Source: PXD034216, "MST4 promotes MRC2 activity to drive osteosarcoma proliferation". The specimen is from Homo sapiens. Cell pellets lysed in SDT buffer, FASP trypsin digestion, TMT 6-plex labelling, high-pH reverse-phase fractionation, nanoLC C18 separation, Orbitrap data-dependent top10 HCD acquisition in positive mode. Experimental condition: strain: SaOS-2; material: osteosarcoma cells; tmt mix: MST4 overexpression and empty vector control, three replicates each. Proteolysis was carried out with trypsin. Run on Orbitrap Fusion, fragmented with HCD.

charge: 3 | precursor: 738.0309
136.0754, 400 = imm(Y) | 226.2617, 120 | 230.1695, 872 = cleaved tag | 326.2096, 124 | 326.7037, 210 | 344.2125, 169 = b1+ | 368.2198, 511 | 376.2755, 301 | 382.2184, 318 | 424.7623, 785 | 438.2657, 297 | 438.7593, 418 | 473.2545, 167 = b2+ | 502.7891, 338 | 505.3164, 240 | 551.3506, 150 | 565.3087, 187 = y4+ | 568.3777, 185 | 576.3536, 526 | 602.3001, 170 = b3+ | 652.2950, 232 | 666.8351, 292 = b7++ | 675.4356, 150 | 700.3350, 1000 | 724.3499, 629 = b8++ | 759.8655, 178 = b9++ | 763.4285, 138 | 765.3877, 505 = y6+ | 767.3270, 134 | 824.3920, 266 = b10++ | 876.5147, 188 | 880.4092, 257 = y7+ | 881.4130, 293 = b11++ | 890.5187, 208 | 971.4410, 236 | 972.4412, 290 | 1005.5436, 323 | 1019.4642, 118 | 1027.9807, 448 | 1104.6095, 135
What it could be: {"[+229.1629]-NEEK[+229.1629]EEDDAENYRL": 0.99}
Modified residues: a TMT 6/10/11-plex tag on the N-terminus and a TMT 6/10/11-plex tag on K4; Mass error: +0.5 ppm; Explained intensity: 35%; Backbone bonds with an ion: 8 of 13; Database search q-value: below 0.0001; Protein match: Dimethyladenosine transferase 1, mitochondrial (TFB1M, Q8WVM0); Observed mass: 2211.071 Da; Order taken from the database: K4-D7, Y12-L14